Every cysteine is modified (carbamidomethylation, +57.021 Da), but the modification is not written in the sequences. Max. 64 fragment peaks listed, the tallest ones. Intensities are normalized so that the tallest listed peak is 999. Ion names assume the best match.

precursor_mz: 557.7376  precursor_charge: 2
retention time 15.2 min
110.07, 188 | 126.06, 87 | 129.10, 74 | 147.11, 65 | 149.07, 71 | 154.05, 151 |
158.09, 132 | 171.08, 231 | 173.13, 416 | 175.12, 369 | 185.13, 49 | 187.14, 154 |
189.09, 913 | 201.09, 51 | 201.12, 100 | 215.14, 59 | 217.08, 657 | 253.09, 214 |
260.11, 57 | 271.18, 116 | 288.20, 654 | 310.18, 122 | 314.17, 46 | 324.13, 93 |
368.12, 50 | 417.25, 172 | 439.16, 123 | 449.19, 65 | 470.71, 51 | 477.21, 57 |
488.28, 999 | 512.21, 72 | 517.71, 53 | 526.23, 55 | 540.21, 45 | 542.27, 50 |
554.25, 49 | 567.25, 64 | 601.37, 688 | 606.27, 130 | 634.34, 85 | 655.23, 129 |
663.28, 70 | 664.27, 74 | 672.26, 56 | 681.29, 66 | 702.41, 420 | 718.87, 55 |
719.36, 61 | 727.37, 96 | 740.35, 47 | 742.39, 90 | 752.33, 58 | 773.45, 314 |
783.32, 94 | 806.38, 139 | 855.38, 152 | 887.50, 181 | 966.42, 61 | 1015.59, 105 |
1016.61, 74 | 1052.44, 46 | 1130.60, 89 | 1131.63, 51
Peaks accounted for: y1-H2O+ (129.10) | y1+ (147.11) | b2+ (260.11) | y2+ (310.18) | y4+ (554.25) | y6+ (740.35) | y7+ (855.38)
Shortlist:
  MQDSVEDYK | 80%
  anything else | 20%
Neutral mass: 1113.461 Da

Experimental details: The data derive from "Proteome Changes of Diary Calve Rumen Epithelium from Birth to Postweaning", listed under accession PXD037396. Sample: Bos taurus. Conditions of this sample: strain: Holstein; material: rumen epithelium. Peptides were produced with trypsin as the protease. These are HCD spectra acquired on Q Exactive HF.